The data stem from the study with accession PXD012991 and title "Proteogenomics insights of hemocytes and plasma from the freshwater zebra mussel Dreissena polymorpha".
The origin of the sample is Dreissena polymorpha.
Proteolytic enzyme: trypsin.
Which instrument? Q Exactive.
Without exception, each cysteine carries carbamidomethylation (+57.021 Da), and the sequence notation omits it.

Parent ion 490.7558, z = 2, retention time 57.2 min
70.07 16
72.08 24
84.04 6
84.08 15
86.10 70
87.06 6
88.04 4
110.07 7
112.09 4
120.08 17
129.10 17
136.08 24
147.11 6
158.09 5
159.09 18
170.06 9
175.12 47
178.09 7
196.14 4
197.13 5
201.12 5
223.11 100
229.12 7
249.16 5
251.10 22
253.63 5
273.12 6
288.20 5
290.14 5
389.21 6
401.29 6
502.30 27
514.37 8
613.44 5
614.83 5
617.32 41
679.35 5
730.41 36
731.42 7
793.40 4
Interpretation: SYIDLVDR (prob. 0.99)
Molecular formula: C43H69N11O15 | Precursor error: -0.4 ppm | Bonds covered: 6 of 7 | Protein's organism: Dreissena polymorpha
Peak assignments:
175.12,y(1)+
290.14,y(2)+
389.21,y(3)+
502.30,y(4)+
617.32,y(5)+
730.41,y(6)+
251.10,b(2)+
158.09,y(1)-NH3+
273.12,y(2)-NH3+
223.11,a(2)+
201.12,int. ID-CO
229.12,int. ID
72.08,immonium V
86.10,immonium L/I
88.04,immonium D
112.09,immonium R-NH3
136.08,immonium Y